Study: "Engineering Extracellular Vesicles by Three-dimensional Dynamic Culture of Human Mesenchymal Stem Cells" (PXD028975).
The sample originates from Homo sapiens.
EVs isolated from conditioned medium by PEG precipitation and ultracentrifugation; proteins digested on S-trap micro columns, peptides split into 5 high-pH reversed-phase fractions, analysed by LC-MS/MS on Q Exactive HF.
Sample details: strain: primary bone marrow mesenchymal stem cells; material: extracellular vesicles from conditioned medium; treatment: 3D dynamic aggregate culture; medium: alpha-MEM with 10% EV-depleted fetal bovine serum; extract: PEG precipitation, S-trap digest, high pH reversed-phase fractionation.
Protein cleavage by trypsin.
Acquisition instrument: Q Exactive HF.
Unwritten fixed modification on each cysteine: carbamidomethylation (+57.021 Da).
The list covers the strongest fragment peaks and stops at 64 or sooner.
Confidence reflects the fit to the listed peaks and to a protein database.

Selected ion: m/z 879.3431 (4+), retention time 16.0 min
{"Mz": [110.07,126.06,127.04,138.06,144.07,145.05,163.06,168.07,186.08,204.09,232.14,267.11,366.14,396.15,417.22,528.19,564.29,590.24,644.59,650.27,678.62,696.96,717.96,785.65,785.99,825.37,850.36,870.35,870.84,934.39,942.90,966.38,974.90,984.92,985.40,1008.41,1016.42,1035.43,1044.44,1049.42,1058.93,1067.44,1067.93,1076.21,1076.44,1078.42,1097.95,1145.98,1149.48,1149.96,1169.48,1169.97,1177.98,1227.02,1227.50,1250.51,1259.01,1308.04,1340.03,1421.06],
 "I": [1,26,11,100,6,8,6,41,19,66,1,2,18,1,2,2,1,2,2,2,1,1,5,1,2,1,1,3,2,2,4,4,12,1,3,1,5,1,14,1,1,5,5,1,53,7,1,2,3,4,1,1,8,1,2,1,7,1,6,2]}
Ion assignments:
y2	232.14
y4	417.22
y5	564.29
y7	825.37
y8	985.40
b2	267.11
b3	396.15
b5	590.24
b7	850.36
HexNAc fragment oxonium	138.06
HexNAc fragment oxonium	144.07
HexNAc-2H2O oxonium	168.07
HexNAc-H2O oxonium	186.08
HexNAc oxonium	204.09
HexHexNAc oxonium	366.14
Hex2HexNAc oxonium	528.19
Y0+++	650.27
Y1+++	717.96
Y2+++	785.65
Y0++	974.90
Y1++	1076.44
Y1+Fuc++	1149.48
Y2++	1177.98
Y3++	1259.01
Y4++	1340.03
Y5++	1421.06
H immonium	110.07
Y2+++ M+1	785.99
Interpretation: HEEGHM(+15.99)LN(+1565.56)CTCFGQGR [90%]
PTMs: oxidation on M6 and an N-glycan of composition HexNAc3Hex5Fuc1 on N8
Theoretical neutral mass: 3513.3376 Da
Share of listed intensity explained: 74%
Bonds covered: 9 of 15
Protein: Fibronectin (FN1, P02751)
Species: Homo sapiens
Observed mass: 3513.343 Da